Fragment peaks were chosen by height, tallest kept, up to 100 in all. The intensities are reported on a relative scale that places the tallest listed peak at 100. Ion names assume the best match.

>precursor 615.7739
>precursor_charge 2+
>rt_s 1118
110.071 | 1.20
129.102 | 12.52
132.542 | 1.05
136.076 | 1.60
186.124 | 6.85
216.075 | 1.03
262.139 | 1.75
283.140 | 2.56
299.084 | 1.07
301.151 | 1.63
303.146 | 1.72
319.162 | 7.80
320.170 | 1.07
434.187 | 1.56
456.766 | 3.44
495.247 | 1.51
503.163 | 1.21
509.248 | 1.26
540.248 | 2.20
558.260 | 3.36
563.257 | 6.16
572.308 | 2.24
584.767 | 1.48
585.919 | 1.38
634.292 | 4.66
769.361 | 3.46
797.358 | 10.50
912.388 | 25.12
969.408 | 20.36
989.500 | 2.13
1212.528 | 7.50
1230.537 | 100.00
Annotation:
1230.54	prec+
912.39	b7+
969.41	b8+
797.36	b6+
319.16	y3+
563.26	b4+
634.29	b5+
769.36	a6+
540.25	b9-H2O++
262.14	y2+
303.15	b2-NH3+
301.15	y3-H2O+
136.08	imm. Y
434.19	y4+
320.17	b2+
Sequence: YRQDAYDGKD
Probability: 0.99
Modified residues: none; Formula: C52H75N15O20; Mass error: +1.6 ppm; Explained intensity: 79%; Neutral mass: 1229.533 Da; Residues the ladder does not order: Y1-R2, Q3-D4, K9-D10

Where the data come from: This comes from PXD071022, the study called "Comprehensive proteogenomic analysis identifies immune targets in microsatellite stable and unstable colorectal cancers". The sample under study is from Homo sapiens. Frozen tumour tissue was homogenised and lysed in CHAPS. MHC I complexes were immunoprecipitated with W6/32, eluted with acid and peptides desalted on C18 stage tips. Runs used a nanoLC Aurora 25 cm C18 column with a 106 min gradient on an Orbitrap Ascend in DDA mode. The sample: material: primary tumor tissue (colon); clinical group: colorectal adenocarcinoma; extract: HLA class I peptides (W6/32 immunoprecipitation). Proteolytic digestion was not part of the sample preparation. Data were collected on Orbitrap Ascend.